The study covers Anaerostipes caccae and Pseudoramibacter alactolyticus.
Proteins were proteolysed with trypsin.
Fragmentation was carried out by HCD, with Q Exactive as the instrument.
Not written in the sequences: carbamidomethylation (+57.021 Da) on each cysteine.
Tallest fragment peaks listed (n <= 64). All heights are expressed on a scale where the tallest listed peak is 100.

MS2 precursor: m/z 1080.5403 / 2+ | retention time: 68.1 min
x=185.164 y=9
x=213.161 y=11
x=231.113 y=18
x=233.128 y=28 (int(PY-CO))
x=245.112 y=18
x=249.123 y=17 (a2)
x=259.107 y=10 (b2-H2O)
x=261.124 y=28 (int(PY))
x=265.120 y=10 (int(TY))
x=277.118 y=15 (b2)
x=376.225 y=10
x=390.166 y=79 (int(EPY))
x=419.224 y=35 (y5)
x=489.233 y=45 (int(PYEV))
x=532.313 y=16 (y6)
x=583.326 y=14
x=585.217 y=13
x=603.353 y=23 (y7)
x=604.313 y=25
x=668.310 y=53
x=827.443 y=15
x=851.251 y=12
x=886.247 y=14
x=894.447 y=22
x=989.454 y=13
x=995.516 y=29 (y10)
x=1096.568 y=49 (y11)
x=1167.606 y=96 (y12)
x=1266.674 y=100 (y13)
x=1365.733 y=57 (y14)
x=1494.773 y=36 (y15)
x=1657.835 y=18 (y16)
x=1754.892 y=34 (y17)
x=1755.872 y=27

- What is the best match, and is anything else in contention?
  EFEPYEVVATTYQAISGAGK
ID confidence: strong, 90%

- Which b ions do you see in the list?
  b2.

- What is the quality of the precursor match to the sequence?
  Against the calculated m/z of 1080.5284, the error is +11.0 ppm.

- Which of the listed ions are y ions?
  y5, y6, y7, y10, y11, y12, y13, y14, y15, y16 and y17.